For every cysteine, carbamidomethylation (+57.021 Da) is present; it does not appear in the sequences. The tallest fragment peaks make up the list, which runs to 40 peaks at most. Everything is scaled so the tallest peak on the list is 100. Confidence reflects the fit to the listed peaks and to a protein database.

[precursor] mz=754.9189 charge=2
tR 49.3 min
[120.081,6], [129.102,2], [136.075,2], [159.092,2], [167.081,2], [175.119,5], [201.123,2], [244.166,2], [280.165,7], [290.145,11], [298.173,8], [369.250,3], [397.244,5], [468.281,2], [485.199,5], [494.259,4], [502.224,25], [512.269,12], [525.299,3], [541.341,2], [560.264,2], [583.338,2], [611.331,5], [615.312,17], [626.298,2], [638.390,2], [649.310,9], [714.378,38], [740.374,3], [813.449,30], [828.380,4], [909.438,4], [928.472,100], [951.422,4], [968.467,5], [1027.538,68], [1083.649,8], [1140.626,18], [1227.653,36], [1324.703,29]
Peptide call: ALPSLVDVVIPDDR, high, 99%
PTMs: none; Molecular formula: C67H113N17O22; Theoretical neutral mass: 1507.8246 Da; Bond coverage: 11 of 13; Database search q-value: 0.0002; Protein: protein-serine/threonine phosphatase (PPAR00522_LOCUS8211, A0A7S0V1I2); Measured neutral mass: 1507.823 Da
Fragment annotation: 928.472 is y8+; 1027.538 is y9+; 714.378 is y6+; 1227.653 is y11+; 813.449 is y7+; 1324.703 is y12+; 502.224 is y4+; 1140.626 is y10+; 615.312 is y5+; 512.269 is PSLVD internal; 290.145 is y2+; 298.173 is LPS internal; 280.165 is LPS-H2O internal; 175.119 is y1+; 397.244 is PSLV internal; 485.199 is y4-NH3+; 201.123 is SL internal

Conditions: Organism: Polytomella sp. SAG 198.80. Total cell proteins stacked in 12% SDS-PAGE, in-gel trypsin digestion; nanoLC-MS/MS on Ultimate 3000 RSLCnano with C18 column (80 min gradient) and Q Exactive HF; label-free MS1 quantification. Recorded for this sample: strain: SAG 198.80; material: cells; medium: HBP medium with butyrate (1 gC/L); time: exponential growth phase. Protease used: trypsin. For these measurements the instrument was Q Exactive HF.